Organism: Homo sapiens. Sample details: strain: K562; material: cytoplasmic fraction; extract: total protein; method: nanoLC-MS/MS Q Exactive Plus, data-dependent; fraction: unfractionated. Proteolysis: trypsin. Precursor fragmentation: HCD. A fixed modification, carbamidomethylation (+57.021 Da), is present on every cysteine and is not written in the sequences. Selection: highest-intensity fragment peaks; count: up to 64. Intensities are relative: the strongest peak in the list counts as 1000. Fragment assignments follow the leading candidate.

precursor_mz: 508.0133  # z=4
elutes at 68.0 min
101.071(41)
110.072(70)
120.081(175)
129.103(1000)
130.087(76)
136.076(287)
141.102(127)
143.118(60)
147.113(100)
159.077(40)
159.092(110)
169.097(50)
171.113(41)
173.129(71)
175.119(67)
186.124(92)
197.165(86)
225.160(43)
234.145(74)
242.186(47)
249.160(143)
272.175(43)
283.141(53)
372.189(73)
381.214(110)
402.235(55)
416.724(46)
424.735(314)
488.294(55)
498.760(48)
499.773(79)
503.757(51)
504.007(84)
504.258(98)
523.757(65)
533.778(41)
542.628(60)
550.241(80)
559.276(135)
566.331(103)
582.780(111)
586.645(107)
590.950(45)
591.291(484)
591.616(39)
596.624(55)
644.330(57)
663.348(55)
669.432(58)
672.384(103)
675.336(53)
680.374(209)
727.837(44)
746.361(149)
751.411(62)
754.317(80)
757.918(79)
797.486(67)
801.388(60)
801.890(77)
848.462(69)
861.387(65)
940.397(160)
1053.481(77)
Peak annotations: 129.103 is y1-H2O; 591.291 is b9^2+; 424.735 is y8^2+; 136.076 is immonium Y; 680.374 is y6; 120.081 is immonium F; 582.780 is b9-NH3^2+; 159.092 is immonium W; 381.214 is y3; 566.331 is y5; 147.113 is y1; 504.258 is prec-NH3^4+ 2nd isotope; 504.007 is prec-NH3^4+ isotope; 801.890 is y14^2+ isotope; 130.087 is y1-NH3; 234.145 is y2; 848.462 is y8; 751.411 is y7; 801.388 is y14^2+; 596.624 is y15^3+; 663.348 is y6-NH3; 675.336 is b11^2+; 283.141 is internal PAN; 503.757 is prec-NH3^4+; 242.186 is b2; 225.160 is b2-NH3; 533.778 is b8^2+
Shortlist:
1. KLWGDRYFDPANGKFSK, probability 99%
Formula: C95H137N25O25; Mass error: +1.2 ppm; Explained intensity: 59%; Bond coverage: 10 of 16; Protein match: Elongation factor 2 (EEF2, P13639); Protein's organism: Homo sapiens; Residues whose order the peaks leave open: K1-L2, G4-F8, G13-K14
Apparently also in the isolation window: AGIKVTVAGLAGKDPVQCSR [z=4] - 175.119 is y1; 550.241 is y4; 669.432 is b7; 746.361 is y6; 797.486 is b9; 861.387 is y7